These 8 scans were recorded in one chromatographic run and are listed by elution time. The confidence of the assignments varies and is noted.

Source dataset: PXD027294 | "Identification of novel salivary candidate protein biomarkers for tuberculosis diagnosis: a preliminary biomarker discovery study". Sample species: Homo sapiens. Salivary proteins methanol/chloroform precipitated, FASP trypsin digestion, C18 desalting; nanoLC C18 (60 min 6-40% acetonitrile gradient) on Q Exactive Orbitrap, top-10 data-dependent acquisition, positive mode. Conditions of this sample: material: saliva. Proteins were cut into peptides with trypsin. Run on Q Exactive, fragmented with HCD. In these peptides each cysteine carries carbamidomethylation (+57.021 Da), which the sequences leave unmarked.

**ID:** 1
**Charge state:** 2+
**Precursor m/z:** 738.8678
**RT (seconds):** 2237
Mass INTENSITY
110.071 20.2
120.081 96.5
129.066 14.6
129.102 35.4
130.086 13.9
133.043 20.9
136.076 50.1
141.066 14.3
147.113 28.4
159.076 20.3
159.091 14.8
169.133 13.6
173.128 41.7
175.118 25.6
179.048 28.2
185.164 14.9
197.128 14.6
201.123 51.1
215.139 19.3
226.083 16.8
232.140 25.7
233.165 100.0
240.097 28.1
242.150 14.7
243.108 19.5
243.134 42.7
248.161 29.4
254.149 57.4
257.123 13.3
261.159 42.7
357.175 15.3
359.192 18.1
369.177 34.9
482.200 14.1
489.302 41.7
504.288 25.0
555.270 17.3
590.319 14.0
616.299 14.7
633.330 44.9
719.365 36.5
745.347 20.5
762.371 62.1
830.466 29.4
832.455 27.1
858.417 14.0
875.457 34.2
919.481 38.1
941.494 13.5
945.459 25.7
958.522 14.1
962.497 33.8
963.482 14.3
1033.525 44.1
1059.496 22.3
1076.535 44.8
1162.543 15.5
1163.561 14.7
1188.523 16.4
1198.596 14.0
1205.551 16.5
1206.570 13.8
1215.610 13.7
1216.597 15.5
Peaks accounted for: {"175.12": "y1 +R", "232.14": "y2 +G", "504.29": "y4 +TK(carb)", "633.33": "y5 +E", "762.37": "y6 +E", "875.46": "y7 +L", "962.50": "y8 +S", "1076.54": "y9 +N", "159.08": "b2 +AS", "616.30": "y5-NH3", "745.35": "y6-NH3", "945.46": "y8-NH3", "1059.50": "y9-NH3", "141.07": "b2-H2O", "254.15": "b3-H2O", "357.18": "int LEN"}
Proposed sequence: ASLENSLEETK(carb)GR (very likely)
Elemental formula: C59H101N19O25
Backbone bonds with an ion: 9 of 12
Residues the ladder does not order: A1-S2, L3-E4, T10-K11

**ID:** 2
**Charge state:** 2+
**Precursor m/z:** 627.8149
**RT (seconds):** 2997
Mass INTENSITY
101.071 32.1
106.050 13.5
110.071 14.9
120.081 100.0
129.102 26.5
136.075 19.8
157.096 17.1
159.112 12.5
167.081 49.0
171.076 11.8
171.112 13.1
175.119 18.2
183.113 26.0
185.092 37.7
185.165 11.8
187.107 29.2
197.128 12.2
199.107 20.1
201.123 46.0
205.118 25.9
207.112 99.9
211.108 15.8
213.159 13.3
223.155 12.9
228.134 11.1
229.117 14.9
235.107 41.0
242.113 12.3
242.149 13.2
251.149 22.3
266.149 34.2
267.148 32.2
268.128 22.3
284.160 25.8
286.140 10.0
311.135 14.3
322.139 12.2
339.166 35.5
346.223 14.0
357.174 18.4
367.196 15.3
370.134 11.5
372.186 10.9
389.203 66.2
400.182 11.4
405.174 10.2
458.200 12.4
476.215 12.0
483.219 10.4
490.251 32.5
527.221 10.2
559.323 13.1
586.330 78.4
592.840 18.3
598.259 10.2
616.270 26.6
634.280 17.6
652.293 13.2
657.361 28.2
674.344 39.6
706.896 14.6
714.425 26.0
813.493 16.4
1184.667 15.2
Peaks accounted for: {"106.05": "y1 +S", "205.12": "y2 +V", "389.20": "y4 +PS", "490.25": "y5 +T", "235.11": "b2 +SF", "322.14": "b3 +S", "652.29": "b7", "187.11": "y2-H2O", "405.17": "b4-H2O", "476.22": "b5-H2O", "634.28": "b7-H2O", "207.11": "a2", "266.15": "int PSV-H2O", "268.13": "int TPS-H2O", "284.16": "int PSV", "286.14": "int TPS", "120.08": "Imm-F"}
Proposed sequence: SFSTASAITPSVS (near certain)
Elemental formula: C54H87N13O21
Backbone bonds with an ion: 7 of 12
Residues the ladder does not order: S1-F2, T4-A7, P10-S11

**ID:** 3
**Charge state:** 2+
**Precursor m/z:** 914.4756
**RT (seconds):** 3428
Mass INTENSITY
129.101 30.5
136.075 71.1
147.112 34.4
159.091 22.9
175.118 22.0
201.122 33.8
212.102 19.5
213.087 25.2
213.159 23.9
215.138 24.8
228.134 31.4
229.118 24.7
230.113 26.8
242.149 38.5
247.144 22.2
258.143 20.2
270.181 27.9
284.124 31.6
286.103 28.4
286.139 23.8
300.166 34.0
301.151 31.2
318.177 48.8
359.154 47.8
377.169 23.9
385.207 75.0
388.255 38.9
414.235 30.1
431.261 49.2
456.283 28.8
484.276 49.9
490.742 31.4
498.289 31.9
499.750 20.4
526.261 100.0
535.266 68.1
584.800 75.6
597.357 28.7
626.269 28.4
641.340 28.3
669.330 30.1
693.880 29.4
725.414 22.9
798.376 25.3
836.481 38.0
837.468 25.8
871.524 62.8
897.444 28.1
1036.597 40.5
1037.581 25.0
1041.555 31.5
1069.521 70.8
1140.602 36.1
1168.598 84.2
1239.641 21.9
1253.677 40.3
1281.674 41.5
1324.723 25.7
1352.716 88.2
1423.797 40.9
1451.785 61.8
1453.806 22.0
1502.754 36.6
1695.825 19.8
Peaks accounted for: {"377.17": "y3 +QTE", "669.33": "b6", "798.38": "b7 +E", "897.44": "b8 +V", "499.75": "b9 2+ +T", "1069.52": "b10 +A", "535.27": "b10 2+", "1168.60": "b11 +V", "584.80": "b11 2+", "1281.67": "b12 +L", "641.34": "b12 2+", "1352.72": "b13 +A", "1451.79": "b14 +V", "359.15": "y3-H2O", "490.74": "b9-H2O 2+", "526.26": "b10-H2O 2+", "1140.60": "a11", "1253.68": "a12", "1324.72": "a13", "1423.80": "a14"}
Proposed sequence: SVRPNDEVTAVLAVQTE (near certain)
Elemental formula: C77H130N22O29
Backbone bonds with an ion: 9 of 16
Residues the ladder does not order: S1-D6, Q15-E17

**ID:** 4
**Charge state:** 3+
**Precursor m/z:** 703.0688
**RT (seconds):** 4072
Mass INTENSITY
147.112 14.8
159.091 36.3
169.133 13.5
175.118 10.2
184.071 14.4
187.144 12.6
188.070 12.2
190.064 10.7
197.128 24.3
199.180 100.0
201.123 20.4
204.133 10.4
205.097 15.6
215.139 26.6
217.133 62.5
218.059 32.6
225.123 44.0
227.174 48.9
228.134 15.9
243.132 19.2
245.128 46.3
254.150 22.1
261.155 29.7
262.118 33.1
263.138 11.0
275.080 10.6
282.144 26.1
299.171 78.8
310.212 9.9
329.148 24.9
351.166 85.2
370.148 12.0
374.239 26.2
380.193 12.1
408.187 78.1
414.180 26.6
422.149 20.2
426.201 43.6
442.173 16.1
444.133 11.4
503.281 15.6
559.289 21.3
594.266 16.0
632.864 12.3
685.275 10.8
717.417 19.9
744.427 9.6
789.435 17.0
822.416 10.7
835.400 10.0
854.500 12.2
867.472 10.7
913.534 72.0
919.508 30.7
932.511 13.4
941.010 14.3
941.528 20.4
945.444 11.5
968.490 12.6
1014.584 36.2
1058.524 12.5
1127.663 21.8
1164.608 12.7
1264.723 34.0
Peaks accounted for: {"147.11": "y1 +K", "204.13": "y2 +G", "261.16": "y3 +G", "374.24": "y4 +L", "503.28": "y5 +E", "717.42": "y7 +TL", "913.53": "y9 +PV", "1014.58": "y10 +T", "1127.66": "y11 +L", "1264.72": "y12 +H", "632.86": "y12 2+", "941.01": "y18 2+", "227.17": "b2 +II", "867.47": "b16 2+", "199.18": "a2", "228.13": "int LGG"}
Proposed sequence: IIMTAAAK(carb)HLTPVTLELGGK (very likely)
Elemental formula: C94H163N25O27S
Backbone bonds with an ion: 11 of 19
Residues the ladder does not order: M3-K8, P12-V13, T14-L15

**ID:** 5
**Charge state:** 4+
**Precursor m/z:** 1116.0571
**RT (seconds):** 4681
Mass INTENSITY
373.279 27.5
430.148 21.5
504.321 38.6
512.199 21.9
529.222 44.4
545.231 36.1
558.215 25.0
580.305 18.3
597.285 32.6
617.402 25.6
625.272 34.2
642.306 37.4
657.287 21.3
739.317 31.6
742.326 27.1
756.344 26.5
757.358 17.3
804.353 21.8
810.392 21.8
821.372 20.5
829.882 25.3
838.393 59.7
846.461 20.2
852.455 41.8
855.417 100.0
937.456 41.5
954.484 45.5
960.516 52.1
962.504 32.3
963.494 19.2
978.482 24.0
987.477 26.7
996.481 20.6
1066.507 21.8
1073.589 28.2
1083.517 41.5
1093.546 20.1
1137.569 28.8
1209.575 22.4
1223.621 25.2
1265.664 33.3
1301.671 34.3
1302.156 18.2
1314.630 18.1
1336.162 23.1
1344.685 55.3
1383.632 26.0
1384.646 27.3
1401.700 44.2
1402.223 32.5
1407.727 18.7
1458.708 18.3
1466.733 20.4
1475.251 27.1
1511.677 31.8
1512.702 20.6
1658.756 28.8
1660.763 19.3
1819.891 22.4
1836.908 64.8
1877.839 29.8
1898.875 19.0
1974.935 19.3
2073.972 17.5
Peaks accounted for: {"373.28": "y3 +LIK", "504.32": "y4 +M", "617.40": "y5 +I", "846.46": "y7 +ND", "960.52": "y8 +N", "1073.59": "y9 +L", "1836.91": "y16", "1302.16": "y23 2+", "1402.22": "y25 2+ +IS", "529.22": "b5", "642.31": "b6 +I", "756.34": "b7 +N", "855.42": "b8 +V", "954.48": "b9 +V", "1083.52": "b10 +E", "1383.63": "b13 +GNE", "1511.68": "b14 +Q", "1658.76": "b15 +F", "1819.89": "y16-NH3", "1466.73": "y26-H2O 2+", "512.20": "b5-NH3", "625.27": "b6-NH3", "739.32": "b7-NH3", "838.39": "b8-NH3", "937.46": "b9-NH3", "1066.51": "b10-NH3", "1384.65": "b13 isotope"}
Proposed sequence: LGEDNINVVEGNEQFISAS(fo)KSIVH(ox)PSYNSNTLNNDIMLIK (long shot)

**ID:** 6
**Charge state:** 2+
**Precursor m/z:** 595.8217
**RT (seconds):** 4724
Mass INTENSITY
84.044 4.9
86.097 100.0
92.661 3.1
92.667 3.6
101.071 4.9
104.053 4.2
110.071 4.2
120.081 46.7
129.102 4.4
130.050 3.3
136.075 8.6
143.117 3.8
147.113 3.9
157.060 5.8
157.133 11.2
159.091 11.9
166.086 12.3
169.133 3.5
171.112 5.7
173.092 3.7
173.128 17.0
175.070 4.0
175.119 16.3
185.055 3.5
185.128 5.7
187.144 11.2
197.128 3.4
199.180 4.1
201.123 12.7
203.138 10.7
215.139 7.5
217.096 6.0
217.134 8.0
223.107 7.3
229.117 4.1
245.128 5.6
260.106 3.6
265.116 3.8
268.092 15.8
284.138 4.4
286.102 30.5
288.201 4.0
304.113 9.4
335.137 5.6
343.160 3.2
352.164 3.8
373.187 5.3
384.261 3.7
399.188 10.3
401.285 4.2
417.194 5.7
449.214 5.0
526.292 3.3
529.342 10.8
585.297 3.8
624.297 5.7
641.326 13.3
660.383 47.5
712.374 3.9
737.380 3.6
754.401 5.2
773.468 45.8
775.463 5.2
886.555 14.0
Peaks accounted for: {"203.14": "y2 +LA", "171.11": "b2 +LG", "526.29": "b5 +LQN", "641.33": "b6 +D", "754.40": "b7 +L", "185.13": "y2-H2O", "624.30": "b6-NH3", "737.38": "b7-NH3", "143.12": "a2", "343.16": "int NDL", "84.04": "Imm-Q-NH3", "86.10": "Imm-L/I", "101.07": "Imm-Q", "120.08": "Imm-F"}
Proposed sequence: LGLQNDLFSLA (toss-up)

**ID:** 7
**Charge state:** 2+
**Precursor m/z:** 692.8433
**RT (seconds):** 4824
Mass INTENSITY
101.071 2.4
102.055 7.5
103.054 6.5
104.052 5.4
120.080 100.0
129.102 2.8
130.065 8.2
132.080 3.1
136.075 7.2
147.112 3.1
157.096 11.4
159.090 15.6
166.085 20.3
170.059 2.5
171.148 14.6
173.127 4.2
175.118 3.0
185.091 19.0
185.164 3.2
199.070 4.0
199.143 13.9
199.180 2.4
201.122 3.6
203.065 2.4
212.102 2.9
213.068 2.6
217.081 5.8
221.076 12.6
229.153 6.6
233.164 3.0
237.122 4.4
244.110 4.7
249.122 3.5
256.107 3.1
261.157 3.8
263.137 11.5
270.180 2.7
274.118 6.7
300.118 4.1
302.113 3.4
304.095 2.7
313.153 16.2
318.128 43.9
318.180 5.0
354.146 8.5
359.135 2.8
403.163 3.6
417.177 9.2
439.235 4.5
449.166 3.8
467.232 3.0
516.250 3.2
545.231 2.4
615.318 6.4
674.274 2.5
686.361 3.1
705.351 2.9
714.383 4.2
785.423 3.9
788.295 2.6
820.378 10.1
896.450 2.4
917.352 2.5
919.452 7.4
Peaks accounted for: {"166.09": "y1 +F", "313.15": "y2 +F", "199.14": "b2 +VV", "615.32": "b6", "714.38": "b7 +V", "785.42": "b8 +A", "171.15": "a2", "270.18": "int VIG", "304.10": "int GMD", "403.16": "int GMDV", "417.18": "int IGMD", "102.06": "Imm-E", "104.05": "Imm-M", "120.08": "Imm-F"}
Proposed sequence: VVIGMDVAASEFF (near certain)
Elemental formula: C64H97N13O19S
Backbone bonds with an ion: 6 of 12
Residues the ladder does not order: I3-D6, A9-E11

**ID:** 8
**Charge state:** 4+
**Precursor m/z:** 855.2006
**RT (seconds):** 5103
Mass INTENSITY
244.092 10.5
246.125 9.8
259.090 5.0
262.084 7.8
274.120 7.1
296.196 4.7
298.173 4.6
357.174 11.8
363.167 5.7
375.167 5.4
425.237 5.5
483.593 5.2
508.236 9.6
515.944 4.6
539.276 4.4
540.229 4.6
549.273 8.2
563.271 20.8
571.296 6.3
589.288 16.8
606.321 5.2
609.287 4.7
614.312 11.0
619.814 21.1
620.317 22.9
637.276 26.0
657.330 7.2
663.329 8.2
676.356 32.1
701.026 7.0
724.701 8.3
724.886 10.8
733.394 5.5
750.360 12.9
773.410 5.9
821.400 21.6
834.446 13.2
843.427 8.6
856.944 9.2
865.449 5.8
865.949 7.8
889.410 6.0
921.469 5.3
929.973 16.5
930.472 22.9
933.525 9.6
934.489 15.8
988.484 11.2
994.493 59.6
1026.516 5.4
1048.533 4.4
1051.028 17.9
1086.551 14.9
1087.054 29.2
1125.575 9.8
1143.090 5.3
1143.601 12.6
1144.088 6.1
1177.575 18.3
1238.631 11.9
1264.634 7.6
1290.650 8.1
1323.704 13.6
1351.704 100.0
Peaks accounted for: {"363.17": "y3 +CLA", "889.41": "b8", "988.48": "b9 +V", "563.27": "b10 2+ +H", "1238.63": "b11 +L", "619.81": "b11 2+", "1351.70": "b12 +L", "676.36": "b12 2+", "724.89": "b13 2+ +P", "483.59": "b13 3+", "773.41": "b14 2+ +P", "515.94": "b14 3+", "865.45": "b16 2+ +PS", "929.97": "b17 2+ +E", "620.32": "b17 3+", "994.49": "b18 2+ +E", "1051.03": "b19 2+ +L", "701.03": "b19 3+", "1086.55": "b20 2+ +A", "724.70": "b20 3+", "1143.09": "b21 2+ +L", "1264.63": "b23 2+ +NE", "843.43": "b23 3+", "856.94": "b16-NH3 2+", "921.47": "b17-NH3 2+", "1323.70": "a12", "244.09": "int NE", "246.13": "int CL-CO", "259.09": "int EE", "262.08": "int TC", "274.12": "int CL", "357.17": "int LNE", "375.17": "int LTC", "508.24": "int PPPSE", "540.23": "int PPSEE", "637.28": "int PPPSEE", "865.95": "b16 2+ isotope", "930.47": "b17 2+ isotope", "1087.05": "b20 2+ isotope", "1143.60": "b21 2+ isotope"}
Proposed sequence: SGNTFRPEVHLLPPPSEELALNELVTLTCLA (near certain)
Elemental formula: C152H245N39O48S
Backbone bonds with an ion: 15 of 30
Residues the ladder does not order: S1-E8, P15-S16, N22-E23, L24-T28, C29-A31